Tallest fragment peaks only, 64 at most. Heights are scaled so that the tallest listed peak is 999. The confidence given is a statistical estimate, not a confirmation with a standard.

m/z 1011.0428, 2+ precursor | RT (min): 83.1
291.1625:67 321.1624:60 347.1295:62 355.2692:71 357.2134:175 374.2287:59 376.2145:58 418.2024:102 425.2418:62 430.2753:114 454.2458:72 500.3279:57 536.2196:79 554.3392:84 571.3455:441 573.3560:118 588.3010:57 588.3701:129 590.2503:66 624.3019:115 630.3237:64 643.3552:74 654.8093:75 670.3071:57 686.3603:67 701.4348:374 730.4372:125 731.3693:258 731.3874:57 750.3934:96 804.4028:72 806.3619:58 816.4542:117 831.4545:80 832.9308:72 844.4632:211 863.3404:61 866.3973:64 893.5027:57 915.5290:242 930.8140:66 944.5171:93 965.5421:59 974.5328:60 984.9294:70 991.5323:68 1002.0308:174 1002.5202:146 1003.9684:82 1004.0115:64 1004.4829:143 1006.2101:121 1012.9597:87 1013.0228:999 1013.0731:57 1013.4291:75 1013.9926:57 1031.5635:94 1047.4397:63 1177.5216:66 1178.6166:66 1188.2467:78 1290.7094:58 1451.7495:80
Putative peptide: KLDTIC(cam)LFDVDGTIALAR [0.99]
Elemental formula: C89H149N23O28S; Precursor mass error: +2.3 ppm; Share of listed intensity explained: 35%; Residues whose order the peaks leave open: K1-D3, T4-I5, G12-I14, A15-R18
Ion assignments: 430.28 (y4) | 701.43 (y7) | 816.45 (y8) | 915.53 (y9) | 1290.71 (y12) | 832.93 (y15(2+)) | 357.21 (b3) | 571.35 (b5) | 731.37 (b6) | 844.46 (b7) | 991.53 (b8) | 1002.03 (parent-H2O(2+)) | 1002.52 (parent-NH3(2+)) | 536.22 (int C(cam)LFD)

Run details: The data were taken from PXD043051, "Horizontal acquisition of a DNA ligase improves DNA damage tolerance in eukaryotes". The sample originates from Adineta vaga. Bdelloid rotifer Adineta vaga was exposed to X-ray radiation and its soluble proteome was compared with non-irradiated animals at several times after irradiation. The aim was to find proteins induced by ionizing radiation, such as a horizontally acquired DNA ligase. Conditions of this sample: material: whole animal soluble protein extract. Proteins were proteolysed with trypsin. Measurements were performed with timsTOF Pro as the instrument.